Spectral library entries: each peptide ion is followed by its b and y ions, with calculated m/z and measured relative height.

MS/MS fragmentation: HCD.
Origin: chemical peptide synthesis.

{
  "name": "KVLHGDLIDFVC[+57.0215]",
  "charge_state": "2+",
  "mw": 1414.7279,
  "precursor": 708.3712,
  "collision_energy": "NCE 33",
  "msms": [[179.048,1000,"y1"],[278.117,210,"y2"],[325.685,10,"b6^2"],[341.255,20,"b3"],[382.227,30,"b7^2"],[438.769,40,"b8^2"],[478.314,80,"b4"],[496.282,330,"b9^2"],[535.335,10,"b5"],[569.816,150,"b10^2"],[619.351,20,"b11^2"],[650.362,60,"b6"],[763.446,80,"b7"],[876.530,80,"b8"],[991.557,230,"b9"],[1138.625,200,"b10"],[1237.694,100,"b11"]]
}

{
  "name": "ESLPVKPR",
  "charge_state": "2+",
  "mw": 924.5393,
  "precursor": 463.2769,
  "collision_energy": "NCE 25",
  "msms": [[217.082,130,"b2"],[272.172,90,"y2"],[298.698,670,"y5^2"],[330.166,40,"b3"],[355.240,210,"y6^2"],[398.756,80,"y7^2"],[400.267,80,"y3"],[499.335,70,"y4"],[596.388,1000,"y5"],[709.472,50,"y6"]]
}

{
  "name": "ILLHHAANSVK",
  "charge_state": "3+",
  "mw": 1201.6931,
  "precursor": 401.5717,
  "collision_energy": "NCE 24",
  "msms": [[147.113,80,"y1"],[227.175,140,"b2"],[246.181,20,"y2"],[333.213,10,"y3"],[363.698,130,"y7^2"],[432.228,520,"y8^2"],[435.751,10,"b8^2"],[447.256,30,"y4"],[479.267,30,"b9^2"],[488.770,790,"y9^2"],[518.293,70,"y5"],[545.312,1000,"y10^2"],[589.330,160,"y6"],[726.389,410,"y7"],[863.448,30,"y8"]]
}